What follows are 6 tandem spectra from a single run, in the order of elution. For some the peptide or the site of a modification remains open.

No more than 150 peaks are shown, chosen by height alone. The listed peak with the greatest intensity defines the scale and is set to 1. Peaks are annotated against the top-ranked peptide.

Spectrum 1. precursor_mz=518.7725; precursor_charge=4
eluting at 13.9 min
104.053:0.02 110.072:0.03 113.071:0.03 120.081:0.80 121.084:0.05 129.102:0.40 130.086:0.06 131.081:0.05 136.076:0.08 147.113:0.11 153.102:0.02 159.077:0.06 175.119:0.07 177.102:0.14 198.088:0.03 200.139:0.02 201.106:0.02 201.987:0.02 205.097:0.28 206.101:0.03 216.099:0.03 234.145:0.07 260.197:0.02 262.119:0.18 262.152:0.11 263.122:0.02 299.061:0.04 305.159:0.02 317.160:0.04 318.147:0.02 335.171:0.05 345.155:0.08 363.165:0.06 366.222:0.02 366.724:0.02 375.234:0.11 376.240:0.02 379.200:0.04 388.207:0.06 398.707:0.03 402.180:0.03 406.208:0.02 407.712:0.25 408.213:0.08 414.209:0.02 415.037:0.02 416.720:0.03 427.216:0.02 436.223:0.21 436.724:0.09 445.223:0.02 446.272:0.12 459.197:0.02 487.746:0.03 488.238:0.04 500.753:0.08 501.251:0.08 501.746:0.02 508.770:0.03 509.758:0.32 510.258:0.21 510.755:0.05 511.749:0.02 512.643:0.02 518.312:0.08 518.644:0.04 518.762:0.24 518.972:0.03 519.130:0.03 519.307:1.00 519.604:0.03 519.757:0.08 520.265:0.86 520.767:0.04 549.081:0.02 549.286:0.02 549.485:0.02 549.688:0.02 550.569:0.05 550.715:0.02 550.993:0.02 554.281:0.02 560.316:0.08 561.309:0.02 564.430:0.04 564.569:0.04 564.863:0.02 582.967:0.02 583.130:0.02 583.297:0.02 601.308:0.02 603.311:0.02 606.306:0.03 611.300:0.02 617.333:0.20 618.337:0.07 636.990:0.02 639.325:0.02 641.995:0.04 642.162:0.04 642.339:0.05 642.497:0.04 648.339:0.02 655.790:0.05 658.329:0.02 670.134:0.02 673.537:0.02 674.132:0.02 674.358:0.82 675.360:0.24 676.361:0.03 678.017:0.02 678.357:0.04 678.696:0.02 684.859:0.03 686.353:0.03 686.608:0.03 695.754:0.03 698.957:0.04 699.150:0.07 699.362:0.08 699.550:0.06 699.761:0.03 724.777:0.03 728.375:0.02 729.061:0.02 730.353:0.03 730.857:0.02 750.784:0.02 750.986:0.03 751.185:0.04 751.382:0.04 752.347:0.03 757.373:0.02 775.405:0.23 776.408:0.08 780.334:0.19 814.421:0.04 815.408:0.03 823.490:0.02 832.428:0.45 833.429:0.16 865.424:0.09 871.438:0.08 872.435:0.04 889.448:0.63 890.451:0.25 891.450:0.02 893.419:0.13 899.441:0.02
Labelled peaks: no ion series assigned
Interpretation: no reliable match

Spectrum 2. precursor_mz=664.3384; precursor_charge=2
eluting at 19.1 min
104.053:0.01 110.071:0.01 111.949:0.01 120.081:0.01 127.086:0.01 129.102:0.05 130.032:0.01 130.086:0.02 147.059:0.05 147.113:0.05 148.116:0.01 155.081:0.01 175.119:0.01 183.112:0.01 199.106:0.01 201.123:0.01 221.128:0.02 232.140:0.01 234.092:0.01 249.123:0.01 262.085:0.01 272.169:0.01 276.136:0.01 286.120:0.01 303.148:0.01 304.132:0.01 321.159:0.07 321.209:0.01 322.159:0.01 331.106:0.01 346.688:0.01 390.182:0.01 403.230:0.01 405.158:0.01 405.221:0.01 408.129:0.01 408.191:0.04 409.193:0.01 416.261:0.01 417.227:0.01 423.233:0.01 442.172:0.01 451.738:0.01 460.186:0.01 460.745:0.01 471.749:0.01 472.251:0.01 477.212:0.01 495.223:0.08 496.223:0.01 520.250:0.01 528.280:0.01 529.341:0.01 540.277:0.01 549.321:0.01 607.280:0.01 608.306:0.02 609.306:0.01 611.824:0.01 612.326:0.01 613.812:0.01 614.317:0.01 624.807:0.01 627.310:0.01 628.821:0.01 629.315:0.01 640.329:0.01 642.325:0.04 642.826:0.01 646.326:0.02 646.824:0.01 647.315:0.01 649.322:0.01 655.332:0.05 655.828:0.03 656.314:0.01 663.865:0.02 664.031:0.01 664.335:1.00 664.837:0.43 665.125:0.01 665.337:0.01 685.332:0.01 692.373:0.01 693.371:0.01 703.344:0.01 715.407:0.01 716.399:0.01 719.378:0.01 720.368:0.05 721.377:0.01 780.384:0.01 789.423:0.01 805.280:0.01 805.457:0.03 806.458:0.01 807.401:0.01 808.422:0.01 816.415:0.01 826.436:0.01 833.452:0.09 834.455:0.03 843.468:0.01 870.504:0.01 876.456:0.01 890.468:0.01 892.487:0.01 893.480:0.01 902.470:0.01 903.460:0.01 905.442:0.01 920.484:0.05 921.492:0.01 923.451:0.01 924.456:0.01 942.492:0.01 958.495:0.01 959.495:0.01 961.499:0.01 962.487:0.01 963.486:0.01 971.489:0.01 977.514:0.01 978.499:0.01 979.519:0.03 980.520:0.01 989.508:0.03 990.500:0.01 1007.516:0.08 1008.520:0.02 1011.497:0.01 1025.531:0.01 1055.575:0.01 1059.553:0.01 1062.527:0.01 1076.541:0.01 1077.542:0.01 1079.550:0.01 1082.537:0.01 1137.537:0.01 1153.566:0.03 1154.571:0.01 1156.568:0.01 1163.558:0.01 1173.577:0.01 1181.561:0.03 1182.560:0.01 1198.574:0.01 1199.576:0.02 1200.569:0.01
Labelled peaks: no ion series assigned
Interpretation: unassigned

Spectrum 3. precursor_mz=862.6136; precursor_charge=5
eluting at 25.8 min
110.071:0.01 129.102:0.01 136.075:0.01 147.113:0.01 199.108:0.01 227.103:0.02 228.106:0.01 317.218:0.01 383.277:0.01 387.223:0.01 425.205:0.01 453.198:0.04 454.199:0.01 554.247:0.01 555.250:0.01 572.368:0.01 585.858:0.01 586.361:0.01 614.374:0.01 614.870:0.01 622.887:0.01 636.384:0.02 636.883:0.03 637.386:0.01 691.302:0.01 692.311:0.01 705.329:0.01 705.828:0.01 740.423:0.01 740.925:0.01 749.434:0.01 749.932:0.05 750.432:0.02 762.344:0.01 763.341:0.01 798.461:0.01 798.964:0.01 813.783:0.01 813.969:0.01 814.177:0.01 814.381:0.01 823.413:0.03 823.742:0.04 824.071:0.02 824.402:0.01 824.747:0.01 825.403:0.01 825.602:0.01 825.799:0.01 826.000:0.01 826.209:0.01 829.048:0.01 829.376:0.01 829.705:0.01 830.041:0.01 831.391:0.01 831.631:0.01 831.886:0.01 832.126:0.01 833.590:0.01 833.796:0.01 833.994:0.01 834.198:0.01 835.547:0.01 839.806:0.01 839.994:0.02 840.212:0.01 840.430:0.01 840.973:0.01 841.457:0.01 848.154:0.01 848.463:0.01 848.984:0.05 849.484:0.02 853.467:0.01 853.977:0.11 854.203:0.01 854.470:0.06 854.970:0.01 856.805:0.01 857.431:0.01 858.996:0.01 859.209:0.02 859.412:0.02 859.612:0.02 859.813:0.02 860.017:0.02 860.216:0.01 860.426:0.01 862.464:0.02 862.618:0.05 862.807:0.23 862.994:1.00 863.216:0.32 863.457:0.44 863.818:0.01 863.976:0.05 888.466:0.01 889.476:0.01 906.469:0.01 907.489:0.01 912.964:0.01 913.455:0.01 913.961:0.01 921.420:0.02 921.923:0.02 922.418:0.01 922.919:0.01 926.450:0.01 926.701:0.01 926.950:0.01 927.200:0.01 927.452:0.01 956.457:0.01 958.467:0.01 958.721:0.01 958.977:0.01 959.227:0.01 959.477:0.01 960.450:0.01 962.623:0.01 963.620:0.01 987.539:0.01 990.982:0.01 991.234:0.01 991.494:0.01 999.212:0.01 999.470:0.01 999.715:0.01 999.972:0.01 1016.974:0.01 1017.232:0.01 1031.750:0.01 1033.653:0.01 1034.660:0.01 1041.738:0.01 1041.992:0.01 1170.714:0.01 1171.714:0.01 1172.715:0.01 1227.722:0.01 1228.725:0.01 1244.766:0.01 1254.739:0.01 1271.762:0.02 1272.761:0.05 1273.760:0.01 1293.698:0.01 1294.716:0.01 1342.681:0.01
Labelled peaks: no ion series assigned
Interpretation: unidentified

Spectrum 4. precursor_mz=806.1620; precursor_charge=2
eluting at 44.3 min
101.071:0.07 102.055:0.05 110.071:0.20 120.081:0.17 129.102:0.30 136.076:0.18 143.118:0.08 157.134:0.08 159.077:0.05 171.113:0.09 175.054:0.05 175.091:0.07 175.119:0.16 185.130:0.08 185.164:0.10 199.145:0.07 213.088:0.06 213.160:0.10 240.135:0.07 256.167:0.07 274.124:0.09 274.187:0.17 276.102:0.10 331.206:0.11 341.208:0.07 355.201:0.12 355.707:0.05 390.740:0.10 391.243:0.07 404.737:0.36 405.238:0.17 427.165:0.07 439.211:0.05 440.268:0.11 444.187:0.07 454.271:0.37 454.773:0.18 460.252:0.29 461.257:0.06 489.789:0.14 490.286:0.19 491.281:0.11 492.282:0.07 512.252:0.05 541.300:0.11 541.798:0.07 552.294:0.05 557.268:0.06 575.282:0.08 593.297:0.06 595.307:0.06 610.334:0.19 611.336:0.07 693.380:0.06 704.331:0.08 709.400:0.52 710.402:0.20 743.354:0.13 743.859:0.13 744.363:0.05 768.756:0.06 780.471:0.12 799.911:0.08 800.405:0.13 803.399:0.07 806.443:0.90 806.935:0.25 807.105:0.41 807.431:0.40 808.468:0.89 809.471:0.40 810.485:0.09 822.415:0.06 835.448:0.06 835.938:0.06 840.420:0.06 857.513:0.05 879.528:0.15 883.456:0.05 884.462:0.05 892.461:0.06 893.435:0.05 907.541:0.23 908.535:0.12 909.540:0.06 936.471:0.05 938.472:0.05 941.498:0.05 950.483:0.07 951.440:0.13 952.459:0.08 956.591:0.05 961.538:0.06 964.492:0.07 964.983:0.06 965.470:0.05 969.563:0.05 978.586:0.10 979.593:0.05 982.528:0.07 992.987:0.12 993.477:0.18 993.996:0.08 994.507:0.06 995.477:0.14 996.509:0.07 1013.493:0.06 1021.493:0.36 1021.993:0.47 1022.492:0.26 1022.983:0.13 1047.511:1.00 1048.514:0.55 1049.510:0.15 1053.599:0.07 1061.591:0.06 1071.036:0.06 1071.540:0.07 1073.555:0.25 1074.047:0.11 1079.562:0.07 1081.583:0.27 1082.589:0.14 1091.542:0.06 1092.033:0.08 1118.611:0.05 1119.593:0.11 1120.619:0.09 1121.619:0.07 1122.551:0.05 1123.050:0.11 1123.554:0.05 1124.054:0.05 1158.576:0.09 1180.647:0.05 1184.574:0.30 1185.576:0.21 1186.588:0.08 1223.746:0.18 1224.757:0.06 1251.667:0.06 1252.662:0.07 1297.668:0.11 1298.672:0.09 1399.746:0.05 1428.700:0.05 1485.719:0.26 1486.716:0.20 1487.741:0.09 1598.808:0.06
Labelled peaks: no ion series assigned
Interpretation: unidentified

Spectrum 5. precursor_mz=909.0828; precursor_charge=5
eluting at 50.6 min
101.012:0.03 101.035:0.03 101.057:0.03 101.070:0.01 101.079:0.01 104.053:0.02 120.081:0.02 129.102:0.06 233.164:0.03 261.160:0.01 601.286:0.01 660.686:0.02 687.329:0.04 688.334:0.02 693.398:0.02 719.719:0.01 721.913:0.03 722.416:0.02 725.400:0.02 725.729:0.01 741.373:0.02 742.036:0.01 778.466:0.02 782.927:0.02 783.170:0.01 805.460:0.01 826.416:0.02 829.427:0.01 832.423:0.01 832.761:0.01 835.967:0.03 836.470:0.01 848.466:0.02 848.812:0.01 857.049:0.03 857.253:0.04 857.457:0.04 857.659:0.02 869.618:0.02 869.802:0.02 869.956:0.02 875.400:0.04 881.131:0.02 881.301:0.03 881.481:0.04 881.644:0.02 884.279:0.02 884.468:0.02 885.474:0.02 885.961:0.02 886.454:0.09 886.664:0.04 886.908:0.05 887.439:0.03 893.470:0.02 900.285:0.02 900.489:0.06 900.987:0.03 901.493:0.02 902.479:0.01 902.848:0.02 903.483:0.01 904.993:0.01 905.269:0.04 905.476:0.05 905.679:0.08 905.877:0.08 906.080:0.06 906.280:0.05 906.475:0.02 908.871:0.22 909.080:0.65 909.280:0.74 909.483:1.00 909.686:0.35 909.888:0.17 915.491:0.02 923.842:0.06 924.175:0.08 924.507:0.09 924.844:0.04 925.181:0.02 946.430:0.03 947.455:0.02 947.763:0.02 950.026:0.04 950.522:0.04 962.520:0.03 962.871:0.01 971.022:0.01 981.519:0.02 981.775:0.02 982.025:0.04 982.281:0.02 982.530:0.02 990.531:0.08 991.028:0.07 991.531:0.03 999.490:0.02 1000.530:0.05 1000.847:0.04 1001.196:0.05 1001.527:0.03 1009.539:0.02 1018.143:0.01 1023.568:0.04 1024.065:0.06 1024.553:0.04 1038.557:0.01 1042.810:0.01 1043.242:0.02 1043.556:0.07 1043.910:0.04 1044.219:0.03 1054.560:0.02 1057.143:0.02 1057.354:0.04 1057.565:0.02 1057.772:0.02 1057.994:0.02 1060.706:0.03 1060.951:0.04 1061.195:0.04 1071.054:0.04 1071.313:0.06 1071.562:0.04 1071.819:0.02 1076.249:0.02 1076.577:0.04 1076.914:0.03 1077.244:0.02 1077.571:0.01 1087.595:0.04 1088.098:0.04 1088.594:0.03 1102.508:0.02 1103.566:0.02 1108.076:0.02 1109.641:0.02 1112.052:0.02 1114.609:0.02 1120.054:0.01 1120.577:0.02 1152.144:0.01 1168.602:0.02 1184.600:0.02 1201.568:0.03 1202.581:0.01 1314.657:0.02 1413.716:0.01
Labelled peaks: no ion series assigned
Interpretation: no confident match

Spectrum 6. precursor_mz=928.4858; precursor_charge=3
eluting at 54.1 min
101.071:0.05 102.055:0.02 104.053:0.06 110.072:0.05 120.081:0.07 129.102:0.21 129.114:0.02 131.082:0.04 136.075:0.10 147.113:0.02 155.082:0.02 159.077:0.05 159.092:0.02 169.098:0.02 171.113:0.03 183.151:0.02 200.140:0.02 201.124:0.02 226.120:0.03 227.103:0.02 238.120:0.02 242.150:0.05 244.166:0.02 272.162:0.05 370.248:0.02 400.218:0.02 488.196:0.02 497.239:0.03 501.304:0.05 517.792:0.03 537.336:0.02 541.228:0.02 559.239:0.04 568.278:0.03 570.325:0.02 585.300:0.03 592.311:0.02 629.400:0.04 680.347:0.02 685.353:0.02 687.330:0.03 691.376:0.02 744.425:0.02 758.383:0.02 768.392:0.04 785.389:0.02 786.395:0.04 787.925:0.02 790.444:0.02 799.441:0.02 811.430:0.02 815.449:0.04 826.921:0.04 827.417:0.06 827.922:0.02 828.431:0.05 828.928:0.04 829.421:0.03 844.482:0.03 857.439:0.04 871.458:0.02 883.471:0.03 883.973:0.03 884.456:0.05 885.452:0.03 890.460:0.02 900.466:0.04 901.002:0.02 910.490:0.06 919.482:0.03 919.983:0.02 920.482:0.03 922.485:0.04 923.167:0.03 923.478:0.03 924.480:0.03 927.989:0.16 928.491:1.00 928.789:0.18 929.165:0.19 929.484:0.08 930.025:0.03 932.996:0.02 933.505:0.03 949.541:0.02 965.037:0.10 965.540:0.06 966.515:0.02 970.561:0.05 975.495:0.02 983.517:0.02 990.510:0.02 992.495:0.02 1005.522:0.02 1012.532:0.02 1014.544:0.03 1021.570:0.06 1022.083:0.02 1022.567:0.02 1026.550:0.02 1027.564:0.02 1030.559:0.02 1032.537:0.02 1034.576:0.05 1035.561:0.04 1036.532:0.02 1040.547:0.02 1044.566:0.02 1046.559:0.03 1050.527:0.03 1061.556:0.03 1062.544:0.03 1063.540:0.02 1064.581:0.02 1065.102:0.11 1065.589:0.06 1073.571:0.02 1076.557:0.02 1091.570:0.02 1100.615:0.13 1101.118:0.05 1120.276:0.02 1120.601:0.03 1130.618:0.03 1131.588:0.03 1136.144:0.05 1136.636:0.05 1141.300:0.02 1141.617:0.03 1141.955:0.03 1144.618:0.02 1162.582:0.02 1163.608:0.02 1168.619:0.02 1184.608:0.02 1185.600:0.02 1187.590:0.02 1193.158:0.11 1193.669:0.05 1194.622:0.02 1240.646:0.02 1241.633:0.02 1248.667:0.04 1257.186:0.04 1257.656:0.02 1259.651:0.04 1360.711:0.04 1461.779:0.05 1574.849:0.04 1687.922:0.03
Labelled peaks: no ion series assigned
Interpretation: none found
Seems to contain ions of: SALQNAASIAGLLLTTECVIADKPEKK, charge 3, m/z 928.85; its peaks: y1+ 147.113, b2+ 159.077, b3+ 272.162, b4+ 400.218, y4+ 501.304, b6+ 585.300, y5+ 629.400, y6+ 744.425, y10+ 1130.618, y12+ 1360.711, y14+ 1574.849, y15+ 1687.922

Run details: Species: Akkermansia muciniphila ATCC BAA-835. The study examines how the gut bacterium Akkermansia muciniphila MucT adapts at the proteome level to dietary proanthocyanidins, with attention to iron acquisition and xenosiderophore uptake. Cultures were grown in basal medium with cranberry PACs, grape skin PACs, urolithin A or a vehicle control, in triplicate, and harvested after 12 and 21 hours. Digest: trypsin. Measured on Orbitrap Exploris 480 (HCD).